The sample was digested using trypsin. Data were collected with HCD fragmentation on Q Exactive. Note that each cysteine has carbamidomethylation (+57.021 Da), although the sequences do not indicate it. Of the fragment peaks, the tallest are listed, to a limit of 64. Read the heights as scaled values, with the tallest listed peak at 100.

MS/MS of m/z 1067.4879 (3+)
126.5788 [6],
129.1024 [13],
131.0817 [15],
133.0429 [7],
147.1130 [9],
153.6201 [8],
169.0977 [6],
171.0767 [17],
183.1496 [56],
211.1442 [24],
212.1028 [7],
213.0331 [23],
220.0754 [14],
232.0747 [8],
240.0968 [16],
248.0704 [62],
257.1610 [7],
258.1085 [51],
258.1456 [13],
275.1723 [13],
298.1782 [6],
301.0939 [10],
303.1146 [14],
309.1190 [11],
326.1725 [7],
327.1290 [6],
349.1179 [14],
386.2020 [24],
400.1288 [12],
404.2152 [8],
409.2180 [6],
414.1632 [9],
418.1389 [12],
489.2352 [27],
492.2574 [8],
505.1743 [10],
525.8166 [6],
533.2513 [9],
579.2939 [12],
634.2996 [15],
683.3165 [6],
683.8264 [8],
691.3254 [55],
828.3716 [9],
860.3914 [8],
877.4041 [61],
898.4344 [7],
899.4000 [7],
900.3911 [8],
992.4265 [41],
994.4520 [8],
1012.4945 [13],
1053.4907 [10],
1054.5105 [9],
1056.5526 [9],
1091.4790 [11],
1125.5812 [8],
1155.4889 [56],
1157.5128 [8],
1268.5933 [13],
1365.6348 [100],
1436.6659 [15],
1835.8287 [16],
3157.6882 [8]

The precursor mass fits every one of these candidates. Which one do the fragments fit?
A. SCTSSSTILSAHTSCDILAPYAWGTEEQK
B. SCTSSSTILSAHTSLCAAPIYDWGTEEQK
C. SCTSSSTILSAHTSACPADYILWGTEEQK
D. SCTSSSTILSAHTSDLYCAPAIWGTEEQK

Candidate B.

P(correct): 99%
Explained peaks:
129.1024 y1-H2O
133.0429 immonium C(cam)
147.1130 y1
169.0977 int AP
183.1496 int PI-CO
211.1442 int PI
220.0754 a2
232.0747 int CA
240.0968 int EQ-H2O
248.0704 b2
257.1610 y2-H2O
258.1085 int EQ
258.1456 y2-NH3
275.1723 y2
303.1146 int CAA
349.1179 b3
386.2020 y3-H2O
404.2152 y3
409.2180 int LSAH
418.1389 b4-H2O
489.2352 int PIYD
505.1743 b5-H2O
533.2513 y4
634.2996 y5
683.3165 y11²⁺
691.3254 y6
860.3914 y7-NH3
877.4041 y7
992.4265 y8
1053.4907 y18²⁺
1155.4889 y9
1268.5933 y10
1365.6348 y11
1436.6659 y12
1835.8287 b18